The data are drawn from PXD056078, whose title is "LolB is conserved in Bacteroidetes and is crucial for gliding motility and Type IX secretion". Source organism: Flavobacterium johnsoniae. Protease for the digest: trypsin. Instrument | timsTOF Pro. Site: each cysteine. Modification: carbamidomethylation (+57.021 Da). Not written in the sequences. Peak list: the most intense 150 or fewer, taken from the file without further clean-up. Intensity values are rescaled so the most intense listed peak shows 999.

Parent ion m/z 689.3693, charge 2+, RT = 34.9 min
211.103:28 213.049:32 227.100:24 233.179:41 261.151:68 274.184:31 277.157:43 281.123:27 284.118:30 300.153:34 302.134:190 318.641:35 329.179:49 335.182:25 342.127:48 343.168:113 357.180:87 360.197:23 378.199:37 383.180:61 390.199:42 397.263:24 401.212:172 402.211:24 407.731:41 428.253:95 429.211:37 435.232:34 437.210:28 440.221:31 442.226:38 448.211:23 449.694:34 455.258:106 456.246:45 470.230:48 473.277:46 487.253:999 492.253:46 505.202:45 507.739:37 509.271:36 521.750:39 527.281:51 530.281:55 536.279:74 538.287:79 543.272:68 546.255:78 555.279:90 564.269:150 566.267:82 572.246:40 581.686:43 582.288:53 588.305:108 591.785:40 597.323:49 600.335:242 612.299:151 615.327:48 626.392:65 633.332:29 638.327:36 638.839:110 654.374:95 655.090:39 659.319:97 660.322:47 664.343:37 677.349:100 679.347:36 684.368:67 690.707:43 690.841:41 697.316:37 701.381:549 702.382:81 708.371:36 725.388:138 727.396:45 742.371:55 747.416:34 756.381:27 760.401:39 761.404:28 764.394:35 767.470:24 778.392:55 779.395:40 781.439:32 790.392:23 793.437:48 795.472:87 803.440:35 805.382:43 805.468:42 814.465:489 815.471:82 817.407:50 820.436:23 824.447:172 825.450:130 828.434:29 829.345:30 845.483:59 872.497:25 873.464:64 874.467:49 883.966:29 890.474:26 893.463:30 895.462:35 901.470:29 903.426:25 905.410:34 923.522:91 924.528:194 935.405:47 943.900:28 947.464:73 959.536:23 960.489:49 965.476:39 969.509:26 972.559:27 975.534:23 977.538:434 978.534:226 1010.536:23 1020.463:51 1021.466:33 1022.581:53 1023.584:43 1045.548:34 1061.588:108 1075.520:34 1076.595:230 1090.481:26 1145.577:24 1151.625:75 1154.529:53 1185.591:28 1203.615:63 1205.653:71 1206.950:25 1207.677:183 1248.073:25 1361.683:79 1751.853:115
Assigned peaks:
261.151,y2
390.199,y3
487.253,y4
600.335,y5
701.381,y6
814.465,y7
407.731,y7²⁺
977.538,y8
1076.595,y9
1205.653,y10
638.839,y11²⁺
302.134,b3
564.269,b5
677.349,b6
778.392,b7
470.230,y4-NH3
684.368,y6-NH3
959.536,y8-H2O
960.489,y8-NH3
530.281,y9-NH3²⁺
284.118,b3-H2O
546.255,b5-H2O
760.401,b7-H2O
873.464,b8-H2O
227.100,int. PE
300.153,int. AEV
378.199,int. YLT
702.382,y6 13C
761.404,b7-H2O 13C
779.395,b7 13C
815.471,y7 13C
874.467,b8-H2O 13C
978.534,y8 13C
Peptide matches: {"TAEVYLTIPENK": 0.99}
Elemental formula: C62H100N14O21 | Calculated mass: 1376.7187 Da | Precursor mass error: +3.8 ppm | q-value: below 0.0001 | From protein: NfeD-like C-terminal, partner-binding (SAMN05444388_10854, A0A1M5R8K9) | Residues: 128-139 | Protein's organism: Flavobacterium johnsoniae